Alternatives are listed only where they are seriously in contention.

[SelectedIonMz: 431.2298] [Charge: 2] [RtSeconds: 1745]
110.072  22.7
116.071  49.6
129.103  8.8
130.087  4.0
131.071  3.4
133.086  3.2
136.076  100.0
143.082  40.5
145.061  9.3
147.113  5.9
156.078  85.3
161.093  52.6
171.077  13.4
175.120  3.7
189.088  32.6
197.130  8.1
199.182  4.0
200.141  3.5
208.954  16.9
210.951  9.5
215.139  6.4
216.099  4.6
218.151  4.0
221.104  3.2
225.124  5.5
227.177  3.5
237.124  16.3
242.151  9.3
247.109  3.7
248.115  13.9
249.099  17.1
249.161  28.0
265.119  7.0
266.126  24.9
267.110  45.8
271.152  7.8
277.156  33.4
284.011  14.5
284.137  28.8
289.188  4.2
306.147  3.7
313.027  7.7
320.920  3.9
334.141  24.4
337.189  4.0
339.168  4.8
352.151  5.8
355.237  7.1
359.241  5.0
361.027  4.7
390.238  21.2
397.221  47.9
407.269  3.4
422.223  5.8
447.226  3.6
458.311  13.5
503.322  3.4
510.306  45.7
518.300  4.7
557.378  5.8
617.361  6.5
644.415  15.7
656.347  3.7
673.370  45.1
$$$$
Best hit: STYLIQH
Probability: 90%
Other possibilities: STYLLQH (10%)
The sequence fits with Ile and with Leu.
PTMs: none
Monoisotopic mass: 860.4392 Da
Precursor mass error: +6.8 ppm
Residues whose order the peaks leave open: S1-T2
Assignments, assuming the first: 110.072: imm. H; 136.076: imm. Y; 156.078: y1; 161.093: a2; 171.077: b2-H2O; 189.088: b2; 199.182: int(LI-CO); 227.177: int(LI); 237.124: int(TY-CO); 242.151: int(IQ); 247.109: int(TY-H2O); 249.161: int(YL-CO); 265.119: int(TY); 266.126: y2-H2O; 267.110: y2-NH3; 277.156: int(YL); 284.137: y2; 334.141: b3-H2O; 337.189: y5^2; 352.151: b3; 355.237: int(LIQ); 390.238: int(YLI); 397.221: y3; 422.223: prec-H2O^2; 447.226: b4-H2O; 510.306: y4; 518.300: int(YLIQ); 656.347: y5-NH3; 673.370: y5

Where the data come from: Species sampled: Homo sapiens. Fragmentation = HCD.